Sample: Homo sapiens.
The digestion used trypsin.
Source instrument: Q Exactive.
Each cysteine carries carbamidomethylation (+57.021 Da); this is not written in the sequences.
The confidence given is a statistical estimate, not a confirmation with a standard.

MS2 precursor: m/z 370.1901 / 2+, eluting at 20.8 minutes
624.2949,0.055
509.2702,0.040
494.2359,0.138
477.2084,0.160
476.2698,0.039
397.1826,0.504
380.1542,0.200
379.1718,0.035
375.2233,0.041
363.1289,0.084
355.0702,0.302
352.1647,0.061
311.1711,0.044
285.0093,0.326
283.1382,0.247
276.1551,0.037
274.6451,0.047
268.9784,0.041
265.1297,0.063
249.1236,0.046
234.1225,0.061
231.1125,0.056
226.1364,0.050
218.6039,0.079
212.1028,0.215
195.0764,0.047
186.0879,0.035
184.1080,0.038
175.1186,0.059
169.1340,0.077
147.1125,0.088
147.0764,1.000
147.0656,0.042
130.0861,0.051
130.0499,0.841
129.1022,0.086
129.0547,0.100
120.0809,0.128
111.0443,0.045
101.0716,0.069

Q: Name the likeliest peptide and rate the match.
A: NPANPVQ
Chance of being right: 95%

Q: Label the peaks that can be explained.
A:
147.0764 → y1
212.1028 → b2
283.1382 → b3
397.1826 → b4
494.2359 → b5
130.0499 → y1-NH3
195.0764 → b2-NH3
265.1297 → b3-H2O
379.1718 → b4-H2O
380.1542 → b4-NH3
477.2084 → b5-NH3
184.1080 → a2
186.0879 → int(AN)
311.1711 → int(NPV)
101.0716 → immonium Q

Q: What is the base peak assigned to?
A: The identity of the m/z 147.0764 peak is y1: the last residue (Q), charge 1+.

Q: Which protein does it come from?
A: Haptoglobin (HP, P00738), residues 154 to 160; the same sequence is also encoded elsewhere (other genes: 1).

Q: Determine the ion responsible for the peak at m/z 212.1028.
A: The peak at m/z 212.1028 is b2: the first 2 residues (NP), charge 1+.

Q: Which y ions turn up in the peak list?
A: y1.